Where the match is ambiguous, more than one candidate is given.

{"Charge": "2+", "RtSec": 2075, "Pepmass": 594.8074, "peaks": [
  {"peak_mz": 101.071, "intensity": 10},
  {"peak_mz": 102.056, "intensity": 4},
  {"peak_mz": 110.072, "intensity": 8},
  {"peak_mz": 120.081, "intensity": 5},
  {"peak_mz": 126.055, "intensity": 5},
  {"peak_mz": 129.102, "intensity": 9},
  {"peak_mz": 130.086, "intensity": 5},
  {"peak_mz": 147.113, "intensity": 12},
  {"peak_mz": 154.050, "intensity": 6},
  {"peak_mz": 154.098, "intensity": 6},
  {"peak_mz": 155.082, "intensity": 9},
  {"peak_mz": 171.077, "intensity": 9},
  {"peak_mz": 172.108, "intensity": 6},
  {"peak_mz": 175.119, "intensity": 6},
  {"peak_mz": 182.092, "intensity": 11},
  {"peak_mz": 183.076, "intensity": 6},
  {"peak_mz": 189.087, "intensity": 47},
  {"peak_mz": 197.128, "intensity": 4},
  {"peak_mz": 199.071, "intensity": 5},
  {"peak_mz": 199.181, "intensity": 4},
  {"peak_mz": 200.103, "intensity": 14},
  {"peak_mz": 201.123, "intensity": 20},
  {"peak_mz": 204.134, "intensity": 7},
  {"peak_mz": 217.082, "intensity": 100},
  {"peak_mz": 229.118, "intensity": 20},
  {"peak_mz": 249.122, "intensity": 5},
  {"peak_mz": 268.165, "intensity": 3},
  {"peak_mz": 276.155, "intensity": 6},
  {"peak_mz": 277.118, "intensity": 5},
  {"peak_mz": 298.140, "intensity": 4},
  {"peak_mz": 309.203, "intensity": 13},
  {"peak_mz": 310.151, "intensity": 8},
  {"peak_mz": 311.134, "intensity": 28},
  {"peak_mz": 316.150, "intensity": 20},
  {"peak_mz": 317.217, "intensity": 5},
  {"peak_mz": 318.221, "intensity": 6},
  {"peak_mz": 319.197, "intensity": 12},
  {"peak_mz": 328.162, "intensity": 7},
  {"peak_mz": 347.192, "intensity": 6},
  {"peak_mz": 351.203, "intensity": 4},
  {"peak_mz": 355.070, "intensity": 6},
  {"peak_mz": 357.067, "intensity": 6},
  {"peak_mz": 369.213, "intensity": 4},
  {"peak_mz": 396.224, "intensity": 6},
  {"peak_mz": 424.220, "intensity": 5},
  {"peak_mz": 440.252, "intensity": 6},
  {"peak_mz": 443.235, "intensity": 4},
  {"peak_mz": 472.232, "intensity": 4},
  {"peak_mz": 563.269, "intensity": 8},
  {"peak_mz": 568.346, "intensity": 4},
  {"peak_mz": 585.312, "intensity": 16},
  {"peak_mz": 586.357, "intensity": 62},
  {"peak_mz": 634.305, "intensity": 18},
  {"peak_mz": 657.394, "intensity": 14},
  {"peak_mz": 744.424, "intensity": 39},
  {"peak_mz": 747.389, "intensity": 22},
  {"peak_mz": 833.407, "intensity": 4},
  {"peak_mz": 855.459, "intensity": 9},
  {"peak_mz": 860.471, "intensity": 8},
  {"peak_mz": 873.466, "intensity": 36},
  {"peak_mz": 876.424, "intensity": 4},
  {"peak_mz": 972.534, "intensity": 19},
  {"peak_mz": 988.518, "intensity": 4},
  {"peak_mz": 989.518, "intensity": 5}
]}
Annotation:
y1 +K	147.113
y3 +TA	319.197
y6 +PGL	586.357
y7 +A	657.394
y8 +S	744.424
y9 +E	873.466
y10 +V	972.534
b2 +SE	217.082
b3 +V	316.150
y1-H2O	129.102
y1-NH3	130.086
y2-NH3	201.123
y6-H2O	568.346
y9-H2O	855.459
b2-H2O	199.071
b3-H2O	298.140
a2	189.087
int(PG)	155.082
int(EV)	229.118
int(PGL)	268.165
int(PGLT)	369.213
int(PGLTA)	440.252
imm. E	102.056
Shortlist:
#1 SEVESAPGLTAK, probability 99%
Modifications: none
Calculated monoisotopic mass: 1187.6034 Da
Precursor mass error: -2.6 ppm
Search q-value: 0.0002
Source protein: Protein Hook homolog 2 (Hook2, Q7TMK6)
Observed mass: 1187.600 Da

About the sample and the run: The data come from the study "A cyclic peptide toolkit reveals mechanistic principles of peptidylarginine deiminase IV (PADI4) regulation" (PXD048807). The sample was taken from Mus musculus. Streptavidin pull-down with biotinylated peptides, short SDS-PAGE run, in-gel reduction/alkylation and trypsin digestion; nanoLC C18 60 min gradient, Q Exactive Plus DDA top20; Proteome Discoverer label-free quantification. Recorded for this sample: strain: E14 mouse embryonic stem cells; material: cell lysate; genotype: stable expression of human PADI4; extract: cyclic peptide pull-down. Digestion was done with trypsin. Spectra were acquired by HCD fragmentation.